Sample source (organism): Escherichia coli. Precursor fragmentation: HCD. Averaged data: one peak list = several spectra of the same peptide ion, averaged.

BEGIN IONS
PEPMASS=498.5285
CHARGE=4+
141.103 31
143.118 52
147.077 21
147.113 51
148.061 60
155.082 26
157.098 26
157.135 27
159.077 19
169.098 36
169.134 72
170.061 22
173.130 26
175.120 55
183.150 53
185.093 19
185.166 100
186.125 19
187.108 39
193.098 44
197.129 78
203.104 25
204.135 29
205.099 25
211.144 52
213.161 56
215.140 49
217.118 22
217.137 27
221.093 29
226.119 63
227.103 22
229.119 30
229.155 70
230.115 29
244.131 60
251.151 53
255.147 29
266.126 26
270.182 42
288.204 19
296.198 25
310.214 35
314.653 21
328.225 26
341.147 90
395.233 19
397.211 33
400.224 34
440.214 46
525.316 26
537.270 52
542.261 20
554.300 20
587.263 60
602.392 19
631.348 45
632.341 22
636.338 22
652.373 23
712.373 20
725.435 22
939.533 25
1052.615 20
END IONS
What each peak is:
147.11	y1 +K
204.14	y2 +G
525.32	y5 +HAI
725.44	y7 +TV
939.53	y9 +DV
631.35	y20³⁺
270.18	b3 +VAV
186.13	y2-H2O
187.11	y2-NH3
143.12	a2
Interpretation: VAVTGAGQSPALDVTVHAIGK (0.90)
Monoisotopic mass: 1990.0847 Da | Explained intensity: 15% | Cleavages seen: 7 of 20 | Protein's organism: Escherichia coli | Order not fixed by the main ion series: A2-V3, T4-L12, D13-V14, T15-V16, H17-I19